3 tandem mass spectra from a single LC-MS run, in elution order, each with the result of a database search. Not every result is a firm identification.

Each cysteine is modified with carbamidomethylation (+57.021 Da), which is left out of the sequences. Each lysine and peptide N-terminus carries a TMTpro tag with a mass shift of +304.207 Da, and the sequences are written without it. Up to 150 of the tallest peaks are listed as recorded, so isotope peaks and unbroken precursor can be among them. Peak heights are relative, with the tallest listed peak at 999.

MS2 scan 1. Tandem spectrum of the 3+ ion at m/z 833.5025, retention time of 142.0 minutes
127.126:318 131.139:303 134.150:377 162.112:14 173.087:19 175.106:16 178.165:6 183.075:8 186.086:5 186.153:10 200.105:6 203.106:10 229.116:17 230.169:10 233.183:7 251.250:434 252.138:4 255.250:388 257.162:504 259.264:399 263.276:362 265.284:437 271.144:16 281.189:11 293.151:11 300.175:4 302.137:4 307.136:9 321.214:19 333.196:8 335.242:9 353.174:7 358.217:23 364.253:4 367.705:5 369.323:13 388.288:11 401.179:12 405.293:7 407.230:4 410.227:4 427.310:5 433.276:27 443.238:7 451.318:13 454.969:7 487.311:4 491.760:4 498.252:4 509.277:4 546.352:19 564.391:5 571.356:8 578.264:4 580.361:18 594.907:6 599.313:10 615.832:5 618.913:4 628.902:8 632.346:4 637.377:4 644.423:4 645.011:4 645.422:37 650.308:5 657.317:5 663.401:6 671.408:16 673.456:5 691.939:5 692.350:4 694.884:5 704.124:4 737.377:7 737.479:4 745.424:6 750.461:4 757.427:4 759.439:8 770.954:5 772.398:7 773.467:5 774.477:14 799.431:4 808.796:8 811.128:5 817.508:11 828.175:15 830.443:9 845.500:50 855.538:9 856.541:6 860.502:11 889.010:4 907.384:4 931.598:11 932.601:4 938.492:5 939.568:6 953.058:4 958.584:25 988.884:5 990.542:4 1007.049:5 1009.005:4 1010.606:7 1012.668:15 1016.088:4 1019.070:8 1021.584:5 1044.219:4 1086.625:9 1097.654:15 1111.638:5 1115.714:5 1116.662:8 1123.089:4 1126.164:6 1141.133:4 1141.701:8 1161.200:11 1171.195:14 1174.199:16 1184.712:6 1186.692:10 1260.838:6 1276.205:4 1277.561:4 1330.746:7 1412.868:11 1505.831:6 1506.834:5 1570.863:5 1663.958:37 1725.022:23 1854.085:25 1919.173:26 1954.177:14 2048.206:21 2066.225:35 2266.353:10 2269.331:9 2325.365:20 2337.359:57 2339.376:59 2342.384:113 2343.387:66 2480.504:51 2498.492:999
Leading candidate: QLVEALQASLEKEK (90%)
Peak labels: p at 2498.492, reporter at 134.150, reporter at 127.126, reporter at 131.139, b5 at 845.500, b3 at 645.422, y13 at 2066.225, b1 at 433.276, b12 at 1919.173, b6 at 958.584, y11 at 1854.085, y10 at 1725.022, b13 at 2048.206, b2 at 546.352, y2 at 580.361, y6++ at 671.408, y3 at 1012.668, b4 at 774.477, y1 at 451.318, a5 at 817.508, y7 at 1412.868, b7 at 1086.625, y4++ at 571.356, y4 at 1141.701, y8++ at 770.954, b4-NH3 at 757.427, b13-NH3++ at 1016.088

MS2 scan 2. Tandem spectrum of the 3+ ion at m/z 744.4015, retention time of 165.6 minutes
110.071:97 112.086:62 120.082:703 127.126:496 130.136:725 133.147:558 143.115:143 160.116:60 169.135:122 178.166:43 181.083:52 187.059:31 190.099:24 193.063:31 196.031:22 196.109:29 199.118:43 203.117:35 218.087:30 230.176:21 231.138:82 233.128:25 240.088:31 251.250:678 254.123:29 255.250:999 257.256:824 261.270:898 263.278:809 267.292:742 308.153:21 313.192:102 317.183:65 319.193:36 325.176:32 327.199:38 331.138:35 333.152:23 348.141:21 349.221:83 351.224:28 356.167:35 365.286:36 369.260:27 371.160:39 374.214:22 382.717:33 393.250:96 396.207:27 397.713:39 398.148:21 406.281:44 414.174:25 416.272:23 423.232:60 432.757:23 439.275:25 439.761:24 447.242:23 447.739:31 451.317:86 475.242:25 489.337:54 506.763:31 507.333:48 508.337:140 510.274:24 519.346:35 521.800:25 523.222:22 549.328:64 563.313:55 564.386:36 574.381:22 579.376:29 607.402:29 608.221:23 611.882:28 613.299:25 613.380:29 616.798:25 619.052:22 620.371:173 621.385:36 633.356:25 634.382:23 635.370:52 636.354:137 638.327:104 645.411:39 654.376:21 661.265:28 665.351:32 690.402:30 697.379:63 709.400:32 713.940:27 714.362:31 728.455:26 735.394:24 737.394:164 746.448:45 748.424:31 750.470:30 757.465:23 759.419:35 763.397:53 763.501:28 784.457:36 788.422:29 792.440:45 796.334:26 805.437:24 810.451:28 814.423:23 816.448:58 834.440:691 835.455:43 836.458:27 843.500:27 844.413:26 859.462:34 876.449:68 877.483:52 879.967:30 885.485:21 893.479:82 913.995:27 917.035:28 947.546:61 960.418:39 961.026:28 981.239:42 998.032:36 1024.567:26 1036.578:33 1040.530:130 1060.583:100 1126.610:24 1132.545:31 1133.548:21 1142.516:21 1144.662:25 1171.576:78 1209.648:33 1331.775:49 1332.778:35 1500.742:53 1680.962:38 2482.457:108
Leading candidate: LAM[+15.9949]QEFMILPVGASTFR (50%); or LAMQEFM[+15.9949]ILPVGASTFR (45%)
The fragments leave the site open.
Peak labels (first sequence): reporter at 130.136, imm F at 120.082, y8 at 834.440, reporter at 133.147, reporter at 127.126, y7 at 737.394, b6 at 1040.530, y6 at 638.327, b5 at 893.479, b7 at 1171.576, b5-NH3 at 876.449, imm R-NH3 at 112.086, y9 at 947.546, y3 at 423.232, y8-H2O at 816.448, b2 at 489.337, y3-H2O++ at 203.117, y10-H2O++ at 521.800, y4 at 510.274

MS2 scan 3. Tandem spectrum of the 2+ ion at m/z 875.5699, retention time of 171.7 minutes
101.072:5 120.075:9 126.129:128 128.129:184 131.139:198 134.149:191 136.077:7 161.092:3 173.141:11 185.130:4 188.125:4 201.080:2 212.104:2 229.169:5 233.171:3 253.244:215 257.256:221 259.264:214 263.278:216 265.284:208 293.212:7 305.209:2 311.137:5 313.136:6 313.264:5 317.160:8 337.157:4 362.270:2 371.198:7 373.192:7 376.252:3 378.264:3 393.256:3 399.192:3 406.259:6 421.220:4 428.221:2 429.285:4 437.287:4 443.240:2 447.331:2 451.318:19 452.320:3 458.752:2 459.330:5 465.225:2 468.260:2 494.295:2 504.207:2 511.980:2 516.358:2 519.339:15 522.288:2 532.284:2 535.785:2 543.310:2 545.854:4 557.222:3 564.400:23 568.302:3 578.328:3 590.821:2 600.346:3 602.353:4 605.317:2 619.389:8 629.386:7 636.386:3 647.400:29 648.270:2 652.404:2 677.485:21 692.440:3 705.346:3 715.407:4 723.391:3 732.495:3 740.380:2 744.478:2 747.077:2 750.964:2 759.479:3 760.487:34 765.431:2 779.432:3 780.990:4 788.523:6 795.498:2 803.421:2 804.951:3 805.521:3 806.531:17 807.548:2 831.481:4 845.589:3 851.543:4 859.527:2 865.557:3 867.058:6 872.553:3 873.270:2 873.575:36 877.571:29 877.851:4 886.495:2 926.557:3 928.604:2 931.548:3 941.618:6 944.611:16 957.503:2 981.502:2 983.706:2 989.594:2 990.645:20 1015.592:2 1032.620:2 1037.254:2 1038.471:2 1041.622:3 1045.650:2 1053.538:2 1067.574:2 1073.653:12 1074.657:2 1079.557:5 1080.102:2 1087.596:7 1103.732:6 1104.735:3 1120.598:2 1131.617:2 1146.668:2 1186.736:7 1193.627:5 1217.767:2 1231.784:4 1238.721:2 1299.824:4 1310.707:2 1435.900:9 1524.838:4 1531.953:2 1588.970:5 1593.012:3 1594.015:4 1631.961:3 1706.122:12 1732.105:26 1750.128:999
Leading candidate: TLQLLAEILK (90%)
Peak labels: p at 1750.128, reporter at 131.139, reporter at 134.149, reporter at 128.129, reporter at 126.129, b5 at 873.575, b4 at 760.487, b3 at 647.400, y5 at 877.571, y2 at 564.400, y3 at 677.485, y6 at 990.645, y1 at 451.318, y4 at 806.531, b6 at 944.611, b2 at 519.339, b7 at 1073.653, b8 at 1186.736, b3-H2O at 629.386, y7 at 1103.732, b1 at 406.259, y4-H2O at 788.523, p-NH3++ at 867.058, imm Q at 101.072, y8 at 1231.784, b9 at 1299.824, a4 at 732.495, a1 at 378.264, y1 isotope at 452.320, y7 isotope at 1104.735, b7 isotope at 1074.657, a7 at 1045.650

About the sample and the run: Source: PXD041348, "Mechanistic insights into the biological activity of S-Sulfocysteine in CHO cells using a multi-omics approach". The biological source of the sample is Cricetulus griseus. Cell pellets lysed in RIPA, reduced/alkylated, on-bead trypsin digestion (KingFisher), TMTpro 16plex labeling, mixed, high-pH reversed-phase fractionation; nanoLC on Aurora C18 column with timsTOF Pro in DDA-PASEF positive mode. The sample: run type: fraction series; strain: CHO-K1 GS; material: cells; extract: tryptic peptides, high pH reversed-phase fraction; fraction: fraction 4. Proteins were proteolysed with trypsin. The mass spectrometer used for acquisition was timsTOF Pro.